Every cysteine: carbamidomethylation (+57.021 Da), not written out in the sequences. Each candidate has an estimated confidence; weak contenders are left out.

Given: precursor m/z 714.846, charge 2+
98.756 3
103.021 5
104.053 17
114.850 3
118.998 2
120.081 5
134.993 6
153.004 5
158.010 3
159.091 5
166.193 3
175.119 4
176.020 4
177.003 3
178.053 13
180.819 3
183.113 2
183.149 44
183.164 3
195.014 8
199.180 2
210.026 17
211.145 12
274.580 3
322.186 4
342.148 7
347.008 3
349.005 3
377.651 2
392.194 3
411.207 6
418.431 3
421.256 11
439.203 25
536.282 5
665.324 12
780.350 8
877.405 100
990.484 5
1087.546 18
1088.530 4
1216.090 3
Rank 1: [Gln->pyro-Glu]-QVMPLPDEDVFR (0.99)
Modifications: cyclisation to pyroglutamate on the N-terminus | Formula: C64H97N15O20S | Calculated mass: 1427.6755 Da | Backbone bonds with an ion: 9 of 11 | Neutral mass: 1427.677 Da
Peak identities: imm M at 104.053, imm F at 120.081, y1+ at 175.119, a2+ at 183.113, int(PL-CO) at 183.149, int(PL) at 211.145, y2+ at 322.186, b3+ at 342.148, a4+ at 411.207, y3+ at 421.256, b4+ at 439.203, y4+ at 536.282, y5+ at 665.324, y6+ at 780.350, y7+ at 877.405, y8+ at 990.484, y9+ at 1087.546

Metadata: In terms of species, the sample is from Arabidopsis thaliana. Immunoprecipitation and mass spectrometry of Pol IV complexes from Arabidopsis flowers. NRPD1-3xFLAG variants (wild type, CYC to AAA, YPMF to AAAA) were expressed in nrpd1-3 mutants to test association with CLSY proteins. Non-transgenic wild type controls were used for CLSY IPs. Conditions of this sample: material: flowers, immunoprecipitated. Proteolysis was carried out with trypsin. The mass spectrometer used for acquisition was Q Exactive.